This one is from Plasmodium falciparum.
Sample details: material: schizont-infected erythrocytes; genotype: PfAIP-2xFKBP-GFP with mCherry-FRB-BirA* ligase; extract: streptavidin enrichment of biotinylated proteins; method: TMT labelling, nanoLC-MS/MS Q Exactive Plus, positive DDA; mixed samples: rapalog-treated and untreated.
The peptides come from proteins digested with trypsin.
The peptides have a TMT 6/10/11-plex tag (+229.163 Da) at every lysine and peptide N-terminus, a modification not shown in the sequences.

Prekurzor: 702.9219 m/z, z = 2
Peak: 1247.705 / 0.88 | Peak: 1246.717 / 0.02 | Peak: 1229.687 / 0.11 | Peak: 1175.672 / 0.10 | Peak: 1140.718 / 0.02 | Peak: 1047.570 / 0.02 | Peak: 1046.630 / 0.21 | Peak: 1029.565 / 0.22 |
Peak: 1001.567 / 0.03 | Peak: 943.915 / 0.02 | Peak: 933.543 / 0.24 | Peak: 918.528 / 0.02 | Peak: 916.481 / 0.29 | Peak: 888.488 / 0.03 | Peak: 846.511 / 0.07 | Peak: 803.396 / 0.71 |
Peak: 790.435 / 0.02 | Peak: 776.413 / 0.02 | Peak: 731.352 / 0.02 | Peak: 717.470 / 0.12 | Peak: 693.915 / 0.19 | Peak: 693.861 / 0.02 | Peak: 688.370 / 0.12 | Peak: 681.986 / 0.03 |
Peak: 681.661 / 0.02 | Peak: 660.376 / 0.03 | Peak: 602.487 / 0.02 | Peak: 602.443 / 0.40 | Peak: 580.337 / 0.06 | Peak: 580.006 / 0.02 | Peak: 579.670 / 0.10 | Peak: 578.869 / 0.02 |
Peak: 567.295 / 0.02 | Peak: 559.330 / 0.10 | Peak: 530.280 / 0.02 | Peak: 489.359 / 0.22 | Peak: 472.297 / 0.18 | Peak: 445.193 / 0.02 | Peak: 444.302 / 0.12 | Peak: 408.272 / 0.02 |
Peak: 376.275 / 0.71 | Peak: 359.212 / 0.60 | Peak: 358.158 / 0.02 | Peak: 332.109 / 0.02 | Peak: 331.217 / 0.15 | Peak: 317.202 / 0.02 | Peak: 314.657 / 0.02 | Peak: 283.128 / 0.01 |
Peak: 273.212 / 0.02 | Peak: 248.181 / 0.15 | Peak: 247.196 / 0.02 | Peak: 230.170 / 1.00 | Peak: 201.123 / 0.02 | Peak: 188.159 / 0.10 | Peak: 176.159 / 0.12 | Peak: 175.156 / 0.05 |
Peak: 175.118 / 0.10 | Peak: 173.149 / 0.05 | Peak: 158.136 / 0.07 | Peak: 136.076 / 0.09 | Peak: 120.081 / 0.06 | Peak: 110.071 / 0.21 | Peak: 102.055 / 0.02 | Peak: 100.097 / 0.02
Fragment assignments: {"E immonium": 102.055, "int IS": 201.123, "whole tag": 230.170, "a1": 331.217, "int SED": 332.109, "int EDL": 358.158, "b1": 359.212, "y1": 376.275, "a2": 444.302, "int ISED": 445.193, "b2": 472.297, "y2": 489.359, "b3": 559.330, "y3": 602.443, "a4": 660.376, "b4": 688.370, "precursor-H2O^2": 693.915, "y4": 717.470, "b5": 803.396, "y5": 846.511, "a6": 888.488, "b6": 916.481, "y6": 933.543, "a7": 1001.567, "b7": 1029.565, "y7": 1046.630}
Peptide call: EISEDLIK, probability 0.99
Modifications: only the fixed ones; Calculated mass: 1403.8277 Da; Error: +1.1 ppm; Intensity explained: 68%; Bond coverage: 7 of 7; From protein: High molecular weight rhoptry protein 2 (RhopH2, Q8I060); Position in protein: 1363-1370; Protein's organism: Plasmodium falciparum; Precursor neutral mass: 1403.829 Da; Order not fixed by the main ion series: none